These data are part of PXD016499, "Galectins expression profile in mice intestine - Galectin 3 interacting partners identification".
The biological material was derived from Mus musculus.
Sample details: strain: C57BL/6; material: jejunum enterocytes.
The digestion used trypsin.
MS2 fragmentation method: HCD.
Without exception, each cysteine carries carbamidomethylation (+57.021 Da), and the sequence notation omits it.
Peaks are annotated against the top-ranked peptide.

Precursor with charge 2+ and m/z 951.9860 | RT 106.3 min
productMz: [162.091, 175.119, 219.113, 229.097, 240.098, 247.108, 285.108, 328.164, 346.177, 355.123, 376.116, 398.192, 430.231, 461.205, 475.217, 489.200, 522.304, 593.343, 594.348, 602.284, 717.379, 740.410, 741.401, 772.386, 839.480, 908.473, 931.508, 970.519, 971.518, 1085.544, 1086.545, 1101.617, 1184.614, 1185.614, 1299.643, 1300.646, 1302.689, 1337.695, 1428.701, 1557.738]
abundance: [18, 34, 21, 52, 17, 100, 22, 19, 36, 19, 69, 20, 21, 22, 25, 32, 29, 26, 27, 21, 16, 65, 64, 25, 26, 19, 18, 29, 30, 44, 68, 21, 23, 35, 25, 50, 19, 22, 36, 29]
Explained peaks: 717.379 (y6), 931.508 (y8 +TI), 1101.617 (y10 +GI), 376.116 (b3 +(+42.01)-MSD), 489.200 (b4 +I), 602.284 (b5 +L), 461.205 (a4)
Peptide: (+42.01)-MSDILAEGITIVEDINK
Certainty: 40%